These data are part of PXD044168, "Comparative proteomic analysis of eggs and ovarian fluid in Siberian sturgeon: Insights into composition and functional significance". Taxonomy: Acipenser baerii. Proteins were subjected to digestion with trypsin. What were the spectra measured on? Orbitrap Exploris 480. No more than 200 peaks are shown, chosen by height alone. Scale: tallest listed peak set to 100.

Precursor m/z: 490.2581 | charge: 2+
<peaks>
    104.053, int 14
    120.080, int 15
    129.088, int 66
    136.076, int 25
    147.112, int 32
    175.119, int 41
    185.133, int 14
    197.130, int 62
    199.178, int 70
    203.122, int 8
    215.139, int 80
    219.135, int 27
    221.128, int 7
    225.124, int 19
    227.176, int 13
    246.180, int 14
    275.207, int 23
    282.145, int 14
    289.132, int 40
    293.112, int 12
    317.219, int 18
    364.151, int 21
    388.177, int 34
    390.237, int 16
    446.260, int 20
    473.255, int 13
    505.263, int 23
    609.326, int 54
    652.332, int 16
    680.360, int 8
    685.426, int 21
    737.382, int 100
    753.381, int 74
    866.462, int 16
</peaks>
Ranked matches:
* EIGAYEAVK - 0.99
Precursor mass error: -0.6 ppm; Bond coverage: 7 of 8; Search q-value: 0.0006; Precursor neutral mass: 978.502 Da; Stretches of unproven order: E1-I2
Assigned peaks: 147.112 y1+ +K, 246.180 y2+ +V, 317.219 y3+ +A, 446.260 y4+ +E, 609.326 y5+ +Y, 680.360 y6+ +A, 737.382 y7+ +G, 225.124 b2-H2O+, 282.145 b3-H2O+, 215.139 a2+, 364.151 internal AYE, 136.076 Imm-Y